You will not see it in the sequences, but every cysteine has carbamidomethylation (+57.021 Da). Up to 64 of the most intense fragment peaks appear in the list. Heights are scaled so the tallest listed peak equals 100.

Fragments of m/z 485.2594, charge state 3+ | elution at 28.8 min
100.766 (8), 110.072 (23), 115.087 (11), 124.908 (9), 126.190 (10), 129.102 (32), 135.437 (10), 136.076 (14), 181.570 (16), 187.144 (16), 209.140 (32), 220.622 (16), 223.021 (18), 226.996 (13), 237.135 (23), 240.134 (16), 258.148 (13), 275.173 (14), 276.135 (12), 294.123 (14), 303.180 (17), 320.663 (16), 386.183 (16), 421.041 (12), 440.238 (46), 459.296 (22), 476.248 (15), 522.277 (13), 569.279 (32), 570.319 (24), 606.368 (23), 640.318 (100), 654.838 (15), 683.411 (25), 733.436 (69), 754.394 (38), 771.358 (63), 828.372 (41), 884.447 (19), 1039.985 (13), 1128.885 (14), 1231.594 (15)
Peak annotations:
mz,ion
303.180,y2
440.238,y3
220.622,y3(2+)
569.279,y4
640.318,y5
320.663,y5(2+)
771.358,y6
386.183,y6(2+)
884.447,y7
570.319,b5
683.411,b6
276.135,y4-H2O(2+)
240.134,b2-NH3
110.072,imm(H)
Best match: KQLEALMAEHQR (prob. 99%)
Molecular formula: C61H104N20O19S
Theoretical neutral mass: 1452.7507 Da
Precursor error: +3.9 ppm
Explained intensity: 44%
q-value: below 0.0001
Source protein: Pericentriolar material 1 protein (PCM1, Q15154)
Residues: 841-852
Residues whose order the peaks leave open: K1-A5, Q11-R12

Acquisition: The analysed material came from Homo sapiens. Experimental condition: strain: HCCLM3; material: cells; treatment: ionizing irradiation; extract: CRTC2 pull-down, tryptic digest. The enzyme used for digestion was trypsin. Fragmentation by HCD; spectra measured on Orbitrap Eclipse.